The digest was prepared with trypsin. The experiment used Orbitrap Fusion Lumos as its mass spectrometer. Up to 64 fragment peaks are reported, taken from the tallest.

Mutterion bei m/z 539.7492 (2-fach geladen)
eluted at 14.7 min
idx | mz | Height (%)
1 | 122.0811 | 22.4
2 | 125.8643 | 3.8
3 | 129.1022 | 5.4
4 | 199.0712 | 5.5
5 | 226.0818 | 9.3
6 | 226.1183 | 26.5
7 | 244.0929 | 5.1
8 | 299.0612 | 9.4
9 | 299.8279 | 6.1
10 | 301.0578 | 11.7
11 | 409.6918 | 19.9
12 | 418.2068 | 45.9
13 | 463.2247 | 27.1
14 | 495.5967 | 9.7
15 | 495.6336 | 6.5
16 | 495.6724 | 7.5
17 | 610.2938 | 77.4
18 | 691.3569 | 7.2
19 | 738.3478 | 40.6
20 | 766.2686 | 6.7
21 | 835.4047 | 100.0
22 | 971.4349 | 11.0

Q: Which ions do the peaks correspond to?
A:
- y4, 463.2247
- y5, 610.2938
- y6, 738.3478
- y7, 835.4047
- y7²⁺, 418.2068
- b2, 244.0929
- y7-NH3²⁺, 409.6918
- b2-H2O, 226.0818
- PQ internal, 226.1183

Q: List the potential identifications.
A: ENPQFNSSR, confident

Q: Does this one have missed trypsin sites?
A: Zero.

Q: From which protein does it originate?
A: Uncharacterized protein (SS50377_15494, V6LL83), residues 541 to 549.

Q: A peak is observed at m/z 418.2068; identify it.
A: For m/z 418.2068, the assignment is y7²⁺: the last 7 residues (PQFNSSR), charge 2+.

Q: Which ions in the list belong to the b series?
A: b2.